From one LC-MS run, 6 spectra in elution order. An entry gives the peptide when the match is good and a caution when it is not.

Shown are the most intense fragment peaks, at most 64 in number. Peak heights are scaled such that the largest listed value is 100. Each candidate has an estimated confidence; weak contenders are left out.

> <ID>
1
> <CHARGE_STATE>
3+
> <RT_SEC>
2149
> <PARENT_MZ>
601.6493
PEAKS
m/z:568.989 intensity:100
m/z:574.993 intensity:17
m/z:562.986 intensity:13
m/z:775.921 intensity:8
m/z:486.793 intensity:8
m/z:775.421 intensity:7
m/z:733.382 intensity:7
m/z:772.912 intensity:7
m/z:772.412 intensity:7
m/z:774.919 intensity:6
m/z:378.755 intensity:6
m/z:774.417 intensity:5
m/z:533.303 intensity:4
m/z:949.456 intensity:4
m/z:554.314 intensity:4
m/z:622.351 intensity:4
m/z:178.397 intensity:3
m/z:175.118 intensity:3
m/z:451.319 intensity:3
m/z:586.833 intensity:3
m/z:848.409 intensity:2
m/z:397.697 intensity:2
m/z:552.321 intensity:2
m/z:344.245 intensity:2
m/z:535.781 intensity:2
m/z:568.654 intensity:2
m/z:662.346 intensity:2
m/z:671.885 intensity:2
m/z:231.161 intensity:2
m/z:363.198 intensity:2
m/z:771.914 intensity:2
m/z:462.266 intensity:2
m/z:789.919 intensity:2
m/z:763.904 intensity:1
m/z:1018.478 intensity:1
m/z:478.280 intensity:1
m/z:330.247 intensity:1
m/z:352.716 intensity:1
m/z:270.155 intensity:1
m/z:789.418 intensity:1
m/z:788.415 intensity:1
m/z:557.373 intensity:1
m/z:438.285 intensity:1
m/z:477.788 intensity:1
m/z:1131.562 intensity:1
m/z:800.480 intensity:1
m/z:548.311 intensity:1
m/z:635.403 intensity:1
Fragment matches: 175.118 y1 +R, 363.198 y3 +ST, 462.266 y4 +V, 533.303 y5 +A, 662.346 y6 +E, 733.382 y7 +A, 848.409 y8 +D, 949.456 y9 +T, 231.161 b1++ +[TMTpro]-R, 344.245 b3++ +LL, 535.781 b6++ +S[Phospho]TD, 1018.478 y10-H3PO4, 1131.562 y11-H3PO4, 557.373 b2-NH3, 378.755 b4-H3PO4++, 486.793 b6-H3PO4++, 586.833 b8-H3PO4++, 622.351 b9-H3PO4++, 671.885 b10-H3PO4++, 568.989 precursor-H3PO4+++
Candidate: [TMTpro]-RLLS[Phospho]TDAEAVSTR
How sure: 99%
Formula: C66[13C]7H129N20[15N]2O28P

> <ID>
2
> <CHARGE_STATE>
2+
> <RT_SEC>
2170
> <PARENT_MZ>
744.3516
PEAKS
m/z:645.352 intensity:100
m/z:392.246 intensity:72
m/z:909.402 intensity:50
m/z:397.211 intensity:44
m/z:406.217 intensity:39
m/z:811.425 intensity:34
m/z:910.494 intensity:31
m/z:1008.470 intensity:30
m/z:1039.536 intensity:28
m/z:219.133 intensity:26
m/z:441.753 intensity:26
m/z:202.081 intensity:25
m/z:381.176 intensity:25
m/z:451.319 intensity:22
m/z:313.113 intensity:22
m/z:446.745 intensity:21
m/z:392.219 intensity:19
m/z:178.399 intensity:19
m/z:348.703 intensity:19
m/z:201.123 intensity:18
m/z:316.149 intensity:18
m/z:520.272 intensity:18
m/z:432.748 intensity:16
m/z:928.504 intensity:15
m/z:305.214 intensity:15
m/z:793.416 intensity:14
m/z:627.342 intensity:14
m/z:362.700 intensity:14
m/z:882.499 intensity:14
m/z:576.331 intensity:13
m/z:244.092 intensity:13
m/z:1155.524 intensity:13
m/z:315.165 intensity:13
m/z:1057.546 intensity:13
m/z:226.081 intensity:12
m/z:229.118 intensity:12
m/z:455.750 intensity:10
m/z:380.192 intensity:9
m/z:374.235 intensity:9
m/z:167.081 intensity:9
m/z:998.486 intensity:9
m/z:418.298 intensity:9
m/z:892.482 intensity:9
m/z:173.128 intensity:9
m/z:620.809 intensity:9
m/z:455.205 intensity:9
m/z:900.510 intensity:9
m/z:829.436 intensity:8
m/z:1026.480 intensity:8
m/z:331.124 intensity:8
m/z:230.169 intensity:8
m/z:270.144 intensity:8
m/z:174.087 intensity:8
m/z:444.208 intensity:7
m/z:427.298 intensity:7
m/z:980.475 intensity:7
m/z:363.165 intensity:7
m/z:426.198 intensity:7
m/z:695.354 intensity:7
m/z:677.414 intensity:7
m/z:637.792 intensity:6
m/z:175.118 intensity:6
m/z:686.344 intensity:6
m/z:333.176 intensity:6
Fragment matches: 219.133 y2 +SI, 333.176 y3 +N, 392.246 b1 +[TMTpro]-S, 576.331 b3 +PS, 1026.480 b7, 1155.524 b8 +E, 201.123 y2-H2O, 315.165 y3-H2O, 316.149 y3-NH3, 444.208 y4-H2O, 998.486 y10-H3PO4, 645.352 b4-H3PO4, 829.436 b6-H3PO4, 909.402 b6-H2O, 928.504 b7-H3PO4, 1008.470 b7-H2O, 1057.546 b8-H3PO4, 313.113 internal-ENS-H2O, 331.124 internal-ENS, 305.214 whole tag
Candidate: [TMTpro]-SPSS[Phospho]PSVENSI
How sure: 98%
Formula: C53[13C]7H100N13[15N]2O26P

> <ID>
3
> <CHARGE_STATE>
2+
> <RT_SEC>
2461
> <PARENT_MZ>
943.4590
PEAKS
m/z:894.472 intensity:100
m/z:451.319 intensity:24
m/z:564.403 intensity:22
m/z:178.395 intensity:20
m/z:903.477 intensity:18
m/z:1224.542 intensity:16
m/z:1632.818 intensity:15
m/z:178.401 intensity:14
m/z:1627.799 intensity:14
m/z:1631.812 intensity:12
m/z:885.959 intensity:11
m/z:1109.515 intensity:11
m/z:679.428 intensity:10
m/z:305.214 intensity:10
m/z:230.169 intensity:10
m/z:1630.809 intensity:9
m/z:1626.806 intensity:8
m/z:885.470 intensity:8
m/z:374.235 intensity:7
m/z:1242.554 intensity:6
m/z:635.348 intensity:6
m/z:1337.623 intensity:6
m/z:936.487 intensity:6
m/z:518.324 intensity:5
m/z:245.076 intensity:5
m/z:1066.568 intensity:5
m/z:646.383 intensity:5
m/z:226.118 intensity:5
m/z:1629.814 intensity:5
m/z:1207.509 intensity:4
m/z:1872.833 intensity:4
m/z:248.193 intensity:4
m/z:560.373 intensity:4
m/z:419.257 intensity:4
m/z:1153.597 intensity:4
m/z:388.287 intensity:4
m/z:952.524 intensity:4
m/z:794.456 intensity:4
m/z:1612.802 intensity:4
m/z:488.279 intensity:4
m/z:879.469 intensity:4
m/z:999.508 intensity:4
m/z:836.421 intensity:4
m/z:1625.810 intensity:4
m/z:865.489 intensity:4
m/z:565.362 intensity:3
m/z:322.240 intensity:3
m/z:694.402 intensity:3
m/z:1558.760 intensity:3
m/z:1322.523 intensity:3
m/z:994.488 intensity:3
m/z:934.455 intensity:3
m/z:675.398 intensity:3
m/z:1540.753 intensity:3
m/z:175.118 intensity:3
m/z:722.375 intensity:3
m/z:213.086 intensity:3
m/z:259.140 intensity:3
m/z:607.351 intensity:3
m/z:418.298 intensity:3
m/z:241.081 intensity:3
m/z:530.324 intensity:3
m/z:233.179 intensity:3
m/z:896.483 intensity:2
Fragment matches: 451.319 y1 +K[TMTpro], 564.403 y2 +I, 679.428 y3 +D, 794.456 y4 +D, 865.489 y5 +A, 952.524 y6 +S, 1066.568 y7 +N, 1153.597 y8 +S, 1322.523 b9, 488.279 b2-H3PO4, 635.348 b3-H3PO4, 722.375 b4-H3PO4, 836.421 b5-H3PO4, 994.488 b7-H3PO4, 1109.515 b8-H3PO4, 1224.542 b9-H3PO4, 1337.623 b10-H3PO4, 894.472 precursor-H3PO4++, 934.455 precursor-H2O++, 305.214 whole tag
Candidate: [TMTpro]-S[Phospho]NFSNSADDIK[TMTpro]
How sure: 99%
Formula: C65[13C]14H127N16[15N]4O30P

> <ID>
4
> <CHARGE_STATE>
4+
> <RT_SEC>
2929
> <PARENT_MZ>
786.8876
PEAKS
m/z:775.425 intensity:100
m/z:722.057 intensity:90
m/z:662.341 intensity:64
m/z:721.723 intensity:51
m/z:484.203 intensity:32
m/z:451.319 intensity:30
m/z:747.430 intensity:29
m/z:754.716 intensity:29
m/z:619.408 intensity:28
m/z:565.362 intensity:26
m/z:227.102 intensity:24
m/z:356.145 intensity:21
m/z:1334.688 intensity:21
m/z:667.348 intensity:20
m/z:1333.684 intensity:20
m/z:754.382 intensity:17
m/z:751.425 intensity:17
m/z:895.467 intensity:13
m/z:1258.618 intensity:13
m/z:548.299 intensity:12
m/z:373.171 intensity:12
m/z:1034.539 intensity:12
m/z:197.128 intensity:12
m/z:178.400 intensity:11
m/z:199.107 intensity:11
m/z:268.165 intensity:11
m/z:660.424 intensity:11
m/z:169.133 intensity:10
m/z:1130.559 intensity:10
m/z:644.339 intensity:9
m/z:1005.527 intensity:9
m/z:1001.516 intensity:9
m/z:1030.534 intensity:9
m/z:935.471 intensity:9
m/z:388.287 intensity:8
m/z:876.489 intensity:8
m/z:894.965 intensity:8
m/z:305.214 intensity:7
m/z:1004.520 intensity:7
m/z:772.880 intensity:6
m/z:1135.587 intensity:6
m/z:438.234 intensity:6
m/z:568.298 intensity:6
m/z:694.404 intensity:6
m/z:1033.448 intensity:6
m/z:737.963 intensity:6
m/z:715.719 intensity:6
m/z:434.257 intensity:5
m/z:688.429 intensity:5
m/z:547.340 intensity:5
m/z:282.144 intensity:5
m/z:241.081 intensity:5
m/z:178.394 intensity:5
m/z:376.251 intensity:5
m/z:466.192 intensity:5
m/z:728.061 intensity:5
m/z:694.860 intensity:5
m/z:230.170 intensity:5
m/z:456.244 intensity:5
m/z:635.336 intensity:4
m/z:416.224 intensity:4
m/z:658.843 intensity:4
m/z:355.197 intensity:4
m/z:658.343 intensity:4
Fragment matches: 451.319 y1 +K[TMTpro], 565.362 y2 +N, 694.404 y3 +E, 751.425 y4 +G, 1033.448 y6 +S[Phospho]D, 376.251 b1 +[TMTpro]-A, 548.299 b3 +GD, 662.341 b4 +N, 775.425 b5 +I, 1001.516 b7 +PE, 1130.559 b8 +E, 1258.618 b9 +Q, 935.471 y6-H3PO4, 1034.539 y7-H3PO4, 1135.587 y8-H3PO4, 568.298 y8-H3PO4++, 1333.684 y10-H3PO4, 667.348 y10-H3PO4++, 894.965 y15-H3PO4++, 747.430 a5, 268.165 internal-PVA, 355.197 internal-PVAS, 356.145 internal-PEE, 456.244 internal-PVAST, 484.203 internal-PEEQ, 305.214 whole tag, 895.467 y15-H3PO4++ iso1, 1334.688 y10-H3PO4 iso1
Candidate: [TMTpro]-AGDNIPEEQPVASTPTTVS[Phospho]DGENK[TMTpro]
How sure: 99%
Formula: C117[13C]14H213N30[15N]4O52P

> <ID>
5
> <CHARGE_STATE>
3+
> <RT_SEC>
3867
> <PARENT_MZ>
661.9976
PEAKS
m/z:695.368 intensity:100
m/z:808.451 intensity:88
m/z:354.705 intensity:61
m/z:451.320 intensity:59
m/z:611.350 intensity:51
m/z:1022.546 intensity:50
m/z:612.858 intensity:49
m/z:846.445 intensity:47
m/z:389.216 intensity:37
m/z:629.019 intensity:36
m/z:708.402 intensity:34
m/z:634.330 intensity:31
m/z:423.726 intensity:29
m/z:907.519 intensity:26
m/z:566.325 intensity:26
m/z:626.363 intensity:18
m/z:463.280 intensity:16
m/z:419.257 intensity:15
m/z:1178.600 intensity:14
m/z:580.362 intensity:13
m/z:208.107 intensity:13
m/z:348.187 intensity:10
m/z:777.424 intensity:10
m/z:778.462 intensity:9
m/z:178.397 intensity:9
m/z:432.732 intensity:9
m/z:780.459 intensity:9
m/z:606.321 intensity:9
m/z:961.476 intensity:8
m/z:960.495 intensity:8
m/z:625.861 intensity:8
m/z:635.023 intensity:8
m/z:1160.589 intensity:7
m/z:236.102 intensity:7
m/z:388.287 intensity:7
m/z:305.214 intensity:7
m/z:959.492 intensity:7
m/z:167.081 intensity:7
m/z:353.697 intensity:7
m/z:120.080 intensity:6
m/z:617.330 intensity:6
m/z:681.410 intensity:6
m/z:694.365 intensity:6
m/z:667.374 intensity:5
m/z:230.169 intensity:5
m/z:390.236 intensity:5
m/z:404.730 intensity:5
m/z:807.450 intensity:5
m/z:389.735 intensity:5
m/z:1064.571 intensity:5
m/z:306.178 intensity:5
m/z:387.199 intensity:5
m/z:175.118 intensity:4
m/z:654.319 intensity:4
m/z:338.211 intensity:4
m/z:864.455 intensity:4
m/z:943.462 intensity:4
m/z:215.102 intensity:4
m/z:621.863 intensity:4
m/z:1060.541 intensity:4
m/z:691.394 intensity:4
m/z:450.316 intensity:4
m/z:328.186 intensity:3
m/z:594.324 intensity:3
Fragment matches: 451.320 y1 +K[TMTpro], 611.350 y2 +C[Carbamidomethyl], 306.178 y2++, 708.402 y3 +P, 354.705 y3++, 419.257 b1 +[TMTpro]-N, 566.325 b2 +F, 695.368 b3 +E, 808.451 b4 +L, 907.519 b5 +V, 1022.546 b6 +D, 594.324 y2-NH3, 777.424 y4-H3PO4, 389.216 y4-H3PO4++, 864.455 y5-H3PO4, 432.732 y5-H3PO4++, 1178.600 b8-H3PO4, 667.374 a3, 780.459 a4, 215.102 internal-VD, 328.186 internal-LVD, 120.080 F immonium, 305.214 whole tag
Candidate: [TMTpro]-NFELVDSS[Phospho]PC[Carbamidomethyl]K[TMTpro]
How sure: 95%
Formula: C71[13C]14H137N16[15N]4O29PS

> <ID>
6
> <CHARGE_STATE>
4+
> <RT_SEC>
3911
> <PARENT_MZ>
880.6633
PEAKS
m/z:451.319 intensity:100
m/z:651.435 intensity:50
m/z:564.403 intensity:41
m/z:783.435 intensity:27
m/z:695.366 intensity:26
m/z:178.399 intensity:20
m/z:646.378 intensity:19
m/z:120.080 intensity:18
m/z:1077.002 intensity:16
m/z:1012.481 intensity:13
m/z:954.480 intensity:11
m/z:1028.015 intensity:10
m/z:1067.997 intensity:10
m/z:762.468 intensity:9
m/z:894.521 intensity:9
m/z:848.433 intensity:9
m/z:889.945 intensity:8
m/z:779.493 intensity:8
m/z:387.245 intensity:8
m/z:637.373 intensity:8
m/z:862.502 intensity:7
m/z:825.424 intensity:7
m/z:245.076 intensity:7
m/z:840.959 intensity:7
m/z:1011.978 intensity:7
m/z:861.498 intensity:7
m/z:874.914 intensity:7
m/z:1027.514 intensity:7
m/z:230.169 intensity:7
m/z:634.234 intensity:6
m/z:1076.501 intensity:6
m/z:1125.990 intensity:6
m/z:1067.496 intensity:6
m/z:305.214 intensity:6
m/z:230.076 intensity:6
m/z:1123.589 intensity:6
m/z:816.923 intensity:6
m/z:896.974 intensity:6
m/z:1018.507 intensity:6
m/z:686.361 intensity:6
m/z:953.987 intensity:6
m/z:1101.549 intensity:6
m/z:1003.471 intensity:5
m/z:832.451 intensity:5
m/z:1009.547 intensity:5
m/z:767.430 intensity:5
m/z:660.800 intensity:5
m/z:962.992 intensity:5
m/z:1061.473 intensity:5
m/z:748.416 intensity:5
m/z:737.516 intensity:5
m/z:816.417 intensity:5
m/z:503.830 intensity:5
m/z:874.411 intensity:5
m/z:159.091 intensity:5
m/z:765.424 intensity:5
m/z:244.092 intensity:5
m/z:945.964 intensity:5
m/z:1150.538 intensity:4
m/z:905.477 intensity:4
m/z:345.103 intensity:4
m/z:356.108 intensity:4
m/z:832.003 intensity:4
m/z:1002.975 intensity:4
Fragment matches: 451.319 y1 +K[TMTpro], 564.403 y2 +I, 651.435 y3 +S, 779.493 y4 +Q, 894.521 y5 +D, 1009.547 y6 +D, 1123.589 y7 +N, 737.516 b1 +[TMTpro]-K[TMTpro], 874.411 b9++, 762.468 y4-NH3, 503.830 b4-H3PO4++, 695.366 b7-H3PO4++, 825.424 b9-H3PO4++, 889.945 b10-H3PO4++, 1011.978 b12-H3PO4++, 1076.501 b13-H3PO4++, 230.076 internal-ND, 244.092 internal-DQ, 245.076 internal-ED, 345.103 internal-NDD, 634.234 internal-PYEED, 120.080 F immonium, 305.214 whole tag, 874.914 b9++ iso1, 1012.481 b12-H3PO4++ iso1
Candidate: [TMTpro]-K[TMTpro]LSS[Phospho]SS[Phospho]EPYEEDEFNDDQSIK[TMTpro]
How sure: 30%
Other candidates: [TMTpro]-K[TMTpro]LSS[Phospho]S[Phospho]SEPYEEDEFNDDQSIK[TMTpro] (20%); [TMTpro]-K[TMTpro]LS[Phospho]SSS[Phospho]EPYEEDEFNDDQSIK[TMTpro] (20%); [TMTpro]-K[TMTpro]LS[Phospho]SS[Phospho]SEPYEEDEFNDDQSIK[TMTpro] (20%)
Too few site-determining ions to place the modification firmly.

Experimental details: The sample was prepared from Homo sapiens. Conditions of this sample: extract: phosphopeptide enrichment (Fe-NTA). The protein sample was treated with trypsin for digestion. Instrument used: Orbitrap Fusion Lumos. Fragmentation used: HCD.